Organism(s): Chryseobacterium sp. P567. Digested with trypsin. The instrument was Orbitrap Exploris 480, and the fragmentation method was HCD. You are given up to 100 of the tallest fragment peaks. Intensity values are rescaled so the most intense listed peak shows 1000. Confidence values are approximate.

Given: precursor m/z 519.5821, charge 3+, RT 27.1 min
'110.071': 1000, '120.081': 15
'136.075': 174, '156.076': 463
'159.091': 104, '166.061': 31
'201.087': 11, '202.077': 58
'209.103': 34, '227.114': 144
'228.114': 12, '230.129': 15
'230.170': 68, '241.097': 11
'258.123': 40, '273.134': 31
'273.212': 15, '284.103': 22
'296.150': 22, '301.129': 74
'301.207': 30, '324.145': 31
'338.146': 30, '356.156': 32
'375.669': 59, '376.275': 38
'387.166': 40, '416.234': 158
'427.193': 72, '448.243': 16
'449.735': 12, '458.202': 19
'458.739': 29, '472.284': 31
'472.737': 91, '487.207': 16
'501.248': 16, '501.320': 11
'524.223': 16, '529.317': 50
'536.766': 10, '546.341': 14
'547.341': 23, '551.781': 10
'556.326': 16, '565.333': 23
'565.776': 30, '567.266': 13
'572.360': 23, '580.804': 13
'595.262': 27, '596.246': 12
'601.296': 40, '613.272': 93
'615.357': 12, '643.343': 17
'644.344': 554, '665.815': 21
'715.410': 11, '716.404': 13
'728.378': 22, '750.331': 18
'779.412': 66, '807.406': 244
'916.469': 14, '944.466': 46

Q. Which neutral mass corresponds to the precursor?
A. The value is 1555.724 Da, the product of (m/z − 1.00728) and 3.

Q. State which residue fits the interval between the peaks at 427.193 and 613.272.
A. Gap: 186.079 | Match: tryptophan (W) | Residue mass: 186.079

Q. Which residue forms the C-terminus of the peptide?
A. Histidine (H)

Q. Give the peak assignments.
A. 110.071 Imm-H, 644.344 b4, 156.076 y1, 807.406 b5, 136.075 Imm-Y, 416.234 b2, 227.114 y2, 159.091 Imm-W, 613.272 y5, 472.737 b6++, 301.129 YH internal, 427.193 y4, 230.170 cleaved tag, 779.412 a5, 375.669 y6++, 529.317 b3, 944.466 b6, 258.123 WA internal, 387.166 WAE internal, 601.296 b8++, 209.103 y2-H2O, 356.156 y3, 273.134 YH-CO internal, 324.145 HW internal, 301.207 b1, 565.776 b7++, 338.146 y3-H2O, 595.262 y5-H2O, 296.150 HW-CO internal, 665.815 b9++, 458.202 WAEA internal, 750.331 y6, 524.223 HWAE internal, 487.207 YHW internal, 230.129 WA-CO internal, 273.212 a1, 916.469 a6, 201.087 AE internal, 501.320 a3

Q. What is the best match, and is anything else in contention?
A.
  [+229.1629]-ADIDYHWAEAH | 99%

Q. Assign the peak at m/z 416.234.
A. The m/z 416.234 peak is b2, meaning the first 2 residues (AD), charge 1+.